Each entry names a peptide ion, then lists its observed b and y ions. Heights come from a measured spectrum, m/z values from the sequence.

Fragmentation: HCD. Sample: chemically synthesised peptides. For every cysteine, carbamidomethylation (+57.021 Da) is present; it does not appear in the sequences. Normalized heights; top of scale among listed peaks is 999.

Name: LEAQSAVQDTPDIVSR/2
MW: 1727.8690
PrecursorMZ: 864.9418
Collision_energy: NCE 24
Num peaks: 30
175.12 40 y1
243.13 240 b2
262.15 210 y2
314.17 100 b3
361.22 200 y3
442.23 160 b4
474.30 90 y4
529.26 90 b5
589.33 20 y5
600.30 200 b6
644.33 20 y12^2
686.38 500 y6
699.37 280 b7
708.36 150 y13^2
743.88 220 y14^2
787.43 370 y7
827.43 80 b8
902.46 470 y8
942.45 70 b9
1030.52 999 y9
1043.50 110 b10
1129.58 689 y10
1200.62 350 y11
1255.58 10 b12
1287.65 480 y12
1368.66 40 b13
1415.71 40 y13
1467.73 40 b14
1486.75 60 y14
1554.76 10 b15

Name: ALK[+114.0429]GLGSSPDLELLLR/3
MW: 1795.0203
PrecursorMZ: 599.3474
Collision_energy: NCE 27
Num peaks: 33
175.12 60 y1
185.13 70 b2
288.20 110 y2
378.75 20 y6^2
401.29 170 y3
414.73 20 b8^2
427.27 120 b3
484.29 20 b4
484.79 999 y8^2
514.37 330 y4
520.77 30 b10^2
528.31 130 y9^2
577.31 30 b11^2
597.37 100 b5
600.34 10 y11^2
641.84 30 b12^2
643.41 350 y5
654.39 50 b6
685.39 30 y13^2
698.38 20 b13^2
741.43 90 b7
756.50 220 y6
806.46 170 y14^2
811.46 30 b15^2
828.46 260 b8
871.52 220 y7
968.58 460 y8
1040.54 110 b10
1055.61 40 y9
1142.64 20 y10
1153.62 20 b11
1199.66 20 y11
1282.66 20 b12

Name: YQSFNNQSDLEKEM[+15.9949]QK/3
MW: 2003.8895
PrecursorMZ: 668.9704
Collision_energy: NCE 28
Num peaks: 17
147.11 190 y1
275.17 70 y2
292.13 809 b2
379.16 130 b3
422.21 180 y3
518.75 70 y8^2
551.25 290 y4
562.27 40 y9^2
683.32 50 y11^2
740.34 310 y12^2
792.35 70 b13^2
808.39 40 y6
813.88 140 y13^2
857.39 999 y14^2
921.42 130 y15^2
1036.50 60 y8
1365.63 60 y11

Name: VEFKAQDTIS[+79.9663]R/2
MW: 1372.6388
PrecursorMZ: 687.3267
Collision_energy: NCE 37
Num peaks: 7
175.12 130 y1
229.12 999 b2
376.19 70 b3
504.28 30 b4
575.32 120 b5
818.40 40 b7
870.37 30 y7

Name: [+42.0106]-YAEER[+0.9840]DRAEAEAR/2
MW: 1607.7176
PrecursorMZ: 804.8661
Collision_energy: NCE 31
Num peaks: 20
175.12 240 y1
246.16 999 y2
277.12 110 b2
375.20 30 y3
401.71 619 y7^2
406.16 60 b3
446.24 290 y4
459.23 80 y8^2
535.20 20 b4
537.77 80 y9^2
575.28 50 y5
602.29 160 y10^2
646.32 130 y6
666.81 20 y11^2
802.42 110 y7
917.44 70 y8
963.42 20 b7
1163.50 90 b9
1363.58 240 b11
1434.61 40 b12

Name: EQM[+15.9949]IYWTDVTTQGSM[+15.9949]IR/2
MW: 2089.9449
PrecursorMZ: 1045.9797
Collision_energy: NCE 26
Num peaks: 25
175.12 92 y1
258.11 145 b2
288.20 66 y2
405.14 408 b3
435.24 79 y3
518.23 368 b4
522.27 92 y4
579.29 473 y5
681.29 381 b5
707.35 237 y6
787.37 26 y13^2
808.40 408 y7
867.37 263 b6
909.45 776 y8
917.43 118 y15^2
968.42 105 b7
1008.51 263 y9
1083.45 26 b8
1123.54 486 y10
1182.51 131 b9
1224.59 999 y11
1283.56 39 b10
1410.67 710 y12
1573.73 408 y13
1686.82 26 y14

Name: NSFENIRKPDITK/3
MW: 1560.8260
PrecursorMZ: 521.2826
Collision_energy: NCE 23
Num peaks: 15
147.11 30 y1
202.08 200 b2
248.16 20 y2
349.15 40 b3
361.24 40 y3
429.26 10 y7^2
485.81 20 y8^2
495.26 20 b8^2
542.83 70 y9^2
573.32 40 y5
601.30 30 b10^2
607.35 280 y10^2
680.88 999 y11^2
708.37 20 b12^2
724.40 480 y12^2

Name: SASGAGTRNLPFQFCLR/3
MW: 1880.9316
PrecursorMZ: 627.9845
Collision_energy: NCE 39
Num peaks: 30
159.08 649 b2
175.12 729 y1
246.11 50 b3
288.20 120 y2
298.15 50 y4^2
303.13 20 b4
362.18 30 y5^2
374.17 30 b5
401.69 10 b9^2
448.23 190 y3
458.24 20 b10^2
484.24 60 y7^2
595.30 430 y4
675.86 40 y10^2
688.34 50 b8
723.36 420 y5
726.38 60 y11^2
754.89 400 y12^2
790.41 230 y13^2
802.38 170 b9
818.92 450 y14^2
854.42 50 b16^2
862.44 999 y15^2
870.43 360 y6
897.96 30 y16^2
915.46 80 b10
967.48 859 y7
1080.57 130 y8
1194.61 140 y9
1434.71 30 b14

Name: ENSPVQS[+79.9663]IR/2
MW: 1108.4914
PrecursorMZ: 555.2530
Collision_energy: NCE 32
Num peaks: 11
175.12 569 y1
244.09 509 b2
288.20 539 y2
331.12 160 b3
341.67 30 y5^2
390.19 999 y6^2
433.71 190 y7^2
455.20 390 y3
583.26 250 y4
779.38 939 y6
866.41 250 y7

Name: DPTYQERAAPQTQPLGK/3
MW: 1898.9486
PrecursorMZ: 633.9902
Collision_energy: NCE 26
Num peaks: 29
147.11 20 y1
204.13 90 y2
213.09 200 b2
314.13 290 b3
414.27 250 y4
434.75 659 y8^2
445.70 60 b7^2
470.27 50 y9^2
477.20 50 b4
481.22 190 b8^2
516.74 400 b9^2
542.33 30 y5
565.27 30 b10^2
583.84 70 y11^2
605.26 50 b5
629.30 40 b11^2
643.38 150 y6
648.36 300 y12^2
679.82 20 b12^2
712.39 939 y13^2
743.85 40 b13^2
771.44 60 y7
793.92 999 y14^2
844.44 889 y15^2
868.49 569 y8
892.97 30 y16^2
939.53 30 y9
961.44 40 b8
1032.47 240 b9